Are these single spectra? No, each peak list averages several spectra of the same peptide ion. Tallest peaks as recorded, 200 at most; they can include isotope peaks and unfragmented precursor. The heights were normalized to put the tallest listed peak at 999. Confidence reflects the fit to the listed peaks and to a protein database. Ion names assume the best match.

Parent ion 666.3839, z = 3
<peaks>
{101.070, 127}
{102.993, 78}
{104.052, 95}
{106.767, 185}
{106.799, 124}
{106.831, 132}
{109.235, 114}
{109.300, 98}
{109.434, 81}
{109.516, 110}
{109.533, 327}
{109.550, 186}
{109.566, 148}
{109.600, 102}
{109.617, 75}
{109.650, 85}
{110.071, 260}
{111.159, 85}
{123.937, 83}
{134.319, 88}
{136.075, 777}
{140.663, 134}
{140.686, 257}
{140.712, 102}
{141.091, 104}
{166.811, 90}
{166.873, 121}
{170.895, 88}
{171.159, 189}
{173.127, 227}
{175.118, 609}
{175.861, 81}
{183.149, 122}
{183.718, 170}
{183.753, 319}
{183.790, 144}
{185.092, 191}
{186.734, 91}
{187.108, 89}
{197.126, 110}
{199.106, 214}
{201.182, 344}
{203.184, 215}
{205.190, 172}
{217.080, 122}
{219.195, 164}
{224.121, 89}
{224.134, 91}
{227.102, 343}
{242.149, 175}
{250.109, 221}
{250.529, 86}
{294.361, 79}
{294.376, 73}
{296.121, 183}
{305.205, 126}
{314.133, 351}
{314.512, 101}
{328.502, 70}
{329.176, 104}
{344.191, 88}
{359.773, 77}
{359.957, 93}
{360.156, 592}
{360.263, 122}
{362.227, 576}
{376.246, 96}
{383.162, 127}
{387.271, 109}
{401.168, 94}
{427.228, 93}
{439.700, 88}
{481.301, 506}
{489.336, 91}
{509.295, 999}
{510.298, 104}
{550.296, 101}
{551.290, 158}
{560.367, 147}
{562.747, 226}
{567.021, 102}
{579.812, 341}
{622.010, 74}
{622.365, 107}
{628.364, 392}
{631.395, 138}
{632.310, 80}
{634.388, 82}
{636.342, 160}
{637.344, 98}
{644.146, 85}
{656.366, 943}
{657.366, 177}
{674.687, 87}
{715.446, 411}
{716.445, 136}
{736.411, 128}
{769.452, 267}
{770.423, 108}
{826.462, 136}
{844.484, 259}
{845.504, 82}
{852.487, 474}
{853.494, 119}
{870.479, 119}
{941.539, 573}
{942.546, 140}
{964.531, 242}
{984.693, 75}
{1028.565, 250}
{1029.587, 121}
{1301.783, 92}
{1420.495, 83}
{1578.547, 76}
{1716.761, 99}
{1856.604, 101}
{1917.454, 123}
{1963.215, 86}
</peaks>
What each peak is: 175.12 [y1 +R], 387.27 [y3 +LV], 715.45 [y6 +SIQ], 844.48 [y7 +E], 941.54 [y8 +P], 1028.57 [y9 +S], 362.23 [b1 +(itraq8)-G], 509.30 [b2 +F], 656.37 [b3 +F], 769.45 [b4 +L], 870.48 [b5 +T], 826.46 [y7-H2O], 736.41 [y13-NH3++], 852.49 [b5-H2O], 481.30 [a2], 628.36 [a3], 296.12 [internal-SPE-H2O], 314.13 [internal-SPE], 329.18 [internal-SIQ], 401.17 [internal-SPES], 101.07 [Q immonium], 510.30 [b2 M+1], 657.37 [b3 M+1], 716.45 [y6 M+1], 853.49 [b5-H2O M+1], 942.55 [y8 M+1]
Peptide call: (itraq8)-GFFLTVSPESIQLVR
How sure: 0.99
Not ruled out: nothing close
Modified residues: an iTRAQ 8-plex tag on the N-terminus
Chemical formula: C86[13C]7H149N22[15N]O25
Theoretical neutral mass: 1996.1300 Da
Intensity explained: 38%
Bonds covered: 11 of 14
Species: Arabidopsis thaliana
Order not shown by the fragments: S10-Q12, L13-V14

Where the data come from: The specimen is from Arabidopsis thaliana. Fragmented by HCD.